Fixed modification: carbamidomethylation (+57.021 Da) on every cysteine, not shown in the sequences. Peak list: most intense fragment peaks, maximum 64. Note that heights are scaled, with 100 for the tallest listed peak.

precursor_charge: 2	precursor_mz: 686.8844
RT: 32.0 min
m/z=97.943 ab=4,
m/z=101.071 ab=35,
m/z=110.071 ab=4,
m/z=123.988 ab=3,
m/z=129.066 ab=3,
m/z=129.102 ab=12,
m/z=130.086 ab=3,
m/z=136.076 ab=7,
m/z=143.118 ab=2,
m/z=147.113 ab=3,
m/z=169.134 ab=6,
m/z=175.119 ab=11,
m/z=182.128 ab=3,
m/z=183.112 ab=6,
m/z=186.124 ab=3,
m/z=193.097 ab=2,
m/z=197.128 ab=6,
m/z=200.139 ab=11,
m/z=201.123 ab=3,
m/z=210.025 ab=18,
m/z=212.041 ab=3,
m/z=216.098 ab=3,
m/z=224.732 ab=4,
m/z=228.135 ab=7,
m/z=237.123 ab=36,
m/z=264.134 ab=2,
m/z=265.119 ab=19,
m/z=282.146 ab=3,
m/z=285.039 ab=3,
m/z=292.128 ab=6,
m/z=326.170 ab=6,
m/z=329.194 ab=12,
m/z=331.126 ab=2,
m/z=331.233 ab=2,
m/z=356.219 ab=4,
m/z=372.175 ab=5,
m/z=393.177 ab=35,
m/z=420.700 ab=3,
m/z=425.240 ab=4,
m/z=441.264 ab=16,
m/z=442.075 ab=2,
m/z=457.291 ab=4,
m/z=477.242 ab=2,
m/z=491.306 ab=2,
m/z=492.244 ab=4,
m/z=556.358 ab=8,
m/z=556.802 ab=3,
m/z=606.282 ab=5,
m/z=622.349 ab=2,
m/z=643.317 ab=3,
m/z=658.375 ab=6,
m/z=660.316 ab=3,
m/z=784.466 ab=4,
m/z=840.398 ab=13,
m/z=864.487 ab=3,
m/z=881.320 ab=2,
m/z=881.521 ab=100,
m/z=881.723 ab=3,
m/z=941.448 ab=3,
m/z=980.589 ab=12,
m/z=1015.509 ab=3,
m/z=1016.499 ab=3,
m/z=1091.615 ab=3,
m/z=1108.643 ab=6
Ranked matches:
  TYQVPVEVKPGR (firm)
Mods: none | Chemical formula: C62H101N17O18 | Calculated mass: 1371.7510 Da | Precursor error: +2.3 ppm | Cleavages seen: 8 of 11 | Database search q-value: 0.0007 | Termini: one end was not made by the enzyme
Interpreted peaks: 175.119 y1, 329.194 y3, 457.291 y4, 556.358 y5, 784.466 y7, 881.521 y8, 441.264 y8²⁺, 980.589 y9, 1108.643 y10, 265.119 b2, 393.177 b3, 492.244 b4, 864.487 y8-NH3, 1091.615 y10-NH3, 237.123 a2, 169.134 internal-VP-CO, 197.128 internal-VP, 200.139 internal-QV-CO, 228.135 internal-QV, 264.134 internal-YQ-CO, 292.128 internal-YQ, 326.170 internal-PVE, 425.240 internal-VPVE, 101.071 imm(Q), 136.076 imm(Y)

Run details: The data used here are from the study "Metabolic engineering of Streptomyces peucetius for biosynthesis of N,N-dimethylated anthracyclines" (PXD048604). The sample originates from Streptomyces peucetius subsp. caesius. Cleavage enzyme: trypsin. The fragmentation method was HCD, and the measurements were made on Q Exactive HF.